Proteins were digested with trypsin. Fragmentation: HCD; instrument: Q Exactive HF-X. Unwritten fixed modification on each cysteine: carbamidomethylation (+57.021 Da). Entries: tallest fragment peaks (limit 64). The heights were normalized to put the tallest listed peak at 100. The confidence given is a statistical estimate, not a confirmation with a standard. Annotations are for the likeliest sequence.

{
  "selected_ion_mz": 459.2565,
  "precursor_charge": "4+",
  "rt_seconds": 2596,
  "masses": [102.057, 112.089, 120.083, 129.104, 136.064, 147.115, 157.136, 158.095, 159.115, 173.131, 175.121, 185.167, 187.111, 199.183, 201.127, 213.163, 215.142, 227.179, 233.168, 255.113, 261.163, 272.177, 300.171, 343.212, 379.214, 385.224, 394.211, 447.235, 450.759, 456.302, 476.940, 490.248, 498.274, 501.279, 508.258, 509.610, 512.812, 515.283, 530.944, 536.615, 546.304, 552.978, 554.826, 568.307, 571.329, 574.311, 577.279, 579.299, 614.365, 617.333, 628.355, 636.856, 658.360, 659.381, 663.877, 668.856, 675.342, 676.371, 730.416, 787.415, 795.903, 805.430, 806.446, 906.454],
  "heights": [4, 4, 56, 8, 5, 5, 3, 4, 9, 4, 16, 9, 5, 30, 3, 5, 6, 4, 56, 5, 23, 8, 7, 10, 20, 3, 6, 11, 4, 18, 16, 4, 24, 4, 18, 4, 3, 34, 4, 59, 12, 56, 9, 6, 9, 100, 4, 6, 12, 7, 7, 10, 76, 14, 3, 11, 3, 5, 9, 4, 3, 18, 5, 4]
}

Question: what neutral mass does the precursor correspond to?
Neutral mass = 4 × (m/z − 1.00728) = 1832.997 Da.

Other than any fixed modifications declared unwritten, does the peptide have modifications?
Yes. To report: oxidation on M9.

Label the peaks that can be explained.
immonium E	102.057
immonium R-17	112.089
immonium F	120.083
y1-17	158.095
y1	175.121
a2	199.183
b2	227.179
y3	379.214
IDR internal	385.224
y4-18	490.248
y12^3	498.274
y4	508.258
y13^3	536.615
b9^2	554.826
y14^3	574.311
y5	579.299
b10^2	628.355
y11-64^2	636.856
b11^2	663.877
y11^2	668.856
y13-17^2	795.903
y8-64	906.454

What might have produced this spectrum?
* LIDRPIRPM(+15.99)FAEGFR, 99%
Probable second peptide in the scan: LFSDIAPR [z=2] - b2 261.163, y2 272.177, y3 343.212, y4 456.302, y5 571.329, y6 658.360, y7 805.430